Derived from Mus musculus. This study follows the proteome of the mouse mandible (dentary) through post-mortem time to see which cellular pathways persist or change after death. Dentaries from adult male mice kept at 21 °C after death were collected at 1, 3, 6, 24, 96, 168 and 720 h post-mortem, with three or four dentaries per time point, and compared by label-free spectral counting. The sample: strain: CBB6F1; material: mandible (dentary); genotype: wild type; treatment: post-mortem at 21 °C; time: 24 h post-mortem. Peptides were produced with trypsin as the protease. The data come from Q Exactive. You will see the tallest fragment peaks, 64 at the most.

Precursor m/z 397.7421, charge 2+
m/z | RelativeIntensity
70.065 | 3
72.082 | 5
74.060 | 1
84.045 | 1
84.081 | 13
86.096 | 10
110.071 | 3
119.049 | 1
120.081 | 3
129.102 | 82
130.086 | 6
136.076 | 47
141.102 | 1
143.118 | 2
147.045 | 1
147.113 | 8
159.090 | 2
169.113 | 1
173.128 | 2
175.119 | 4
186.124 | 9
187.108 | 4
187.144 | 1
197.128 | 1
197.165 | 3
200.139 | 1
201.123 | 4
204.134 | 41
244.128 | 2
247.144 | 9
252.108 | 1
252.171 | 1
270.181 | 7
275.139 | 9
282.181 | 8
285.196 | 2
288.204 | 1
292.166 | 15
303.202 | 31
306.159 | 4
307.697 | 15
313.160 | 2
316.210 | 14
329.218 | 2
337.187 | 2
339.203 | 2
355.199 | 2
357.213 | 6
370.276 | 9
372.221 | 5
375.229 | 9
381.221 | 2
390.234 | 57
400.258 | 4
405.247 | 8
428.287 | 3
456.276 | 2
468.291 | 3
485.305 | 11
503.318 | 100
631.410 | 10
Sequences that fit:
1) YKLSVGK, 0.99
PTMs: none | Formula: C37H63N9O10 | Calculated mass: 793.4698 Da | Mass error: -0.2 ppm | Intensity explained: 84% | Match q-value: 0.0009 | Taxon: Mus musculus | Precursor neutral mass: 793.470 Da | Order not shown by the fragments: none
What each peak is: 147.113: y1; 204.134: y2; 303.202: y3; 390.234: y4; 503.318: y5; 631.410: y6; 316.210: y6^2; 292.166: b2; 405.247: b3; 129.102: y1-H2O; 130.086: y1-NH3; 186.124: y2-H2O; 187.108: y2-NH3; 372.221: y4-H2O; 485.305: y5-H2O; 307.697: y6-NH3^2; 275.139: b2-NH3; 173.128: internal LS-CO; 201.123: internal LS; 244.128: internal SVG; 329.218: internal KLS; 357.213: internal LSVG; 428.287: internal KLSV; 72.082: immonium V; 84.081: immonium K-NH3; 86.096: immonium L/I; 136.076: immonium Y